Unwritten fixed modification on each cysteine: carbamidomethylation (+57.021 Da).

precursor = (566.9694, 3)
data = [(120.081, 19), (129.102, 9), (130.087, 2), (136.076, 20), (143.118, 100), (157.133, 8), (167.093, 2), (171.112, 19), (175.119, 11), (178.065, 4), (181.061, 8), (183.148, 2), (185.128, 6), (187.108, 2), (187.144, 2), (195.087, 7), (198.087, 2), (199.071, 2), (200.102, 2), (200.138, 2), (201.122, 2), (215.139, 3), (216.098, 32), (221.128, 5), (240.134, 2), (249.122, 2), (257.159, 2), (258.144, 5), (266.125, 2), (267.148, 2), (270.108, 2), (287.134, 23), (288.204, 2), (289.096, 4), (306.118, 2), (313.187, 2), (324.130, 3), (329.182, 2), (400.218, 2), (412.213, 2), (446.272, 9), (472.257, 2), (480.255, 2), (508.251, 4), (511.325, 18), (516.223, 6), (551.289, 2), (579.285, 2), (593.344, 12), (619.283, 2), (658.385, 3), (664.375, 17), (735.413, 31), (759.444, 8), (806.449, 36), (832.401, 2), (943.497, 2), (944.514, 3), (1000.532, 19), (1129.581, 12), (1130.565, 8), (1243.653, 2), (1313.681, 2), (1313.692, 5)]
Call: GISQAIEGHAAAFGTIR
Assignment confidence: 99%
Alternatives: n/a
Formula: C74H119N23O23; Calculated monoisotopic mass: 1697.8849 Da; Matched intensity: 75%; Cleavages seen: 13 of 16; Neutral mass: 1697.886 Da; Order not shown by the fragments: G1-I2, A5-I6, G14-T15
Peak labels:
143.12 → a2
806.45 → y8
216.10 → internal-SQ
735.41 → y7
287.13 → internal-SQA
1000.53 → y10
171.11 → b2
120.08 → immonium F
664.38 → y6
1129.58 → y11
593.34 → y5
175.12 → y1
446.27 → y4
157.13 → internal-AI-CO
195.09 → internal-GH
185.13 → internal-AI
1313.69 → y13
258.14 → b3
215.14 → internal-TI
324.13 → internal-EGH
167.09 → internal-GH-CO
472.26 → y9++
306.12 → internal-EGH-H2O
400.22 → internal-ISQA
240.13 → b3-H2O
266.13 → internal-GHA
943.50 → y9
201.12 → internal-IS
288.20 → y2
198.09 → internal-SQ-H2O
187.14 → internal-TI-CO
329.18 → internal-ISQ
200.10 → internal-QA
313.19 → internal-QAI

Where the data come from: Organism(s): Verticillium dahliae JR2. Experimental condition: strain: JR2; material: mycelium; medium: potato dextrose medium; time: 5 days growth; extract: GFP-Trap pull-down eluate. Cleavage enzyme: trypsin. Spectra were acquired on Q Exactive HF. Processing: isotope clusters collapsed and converted to charge 1; other peaks left as measured.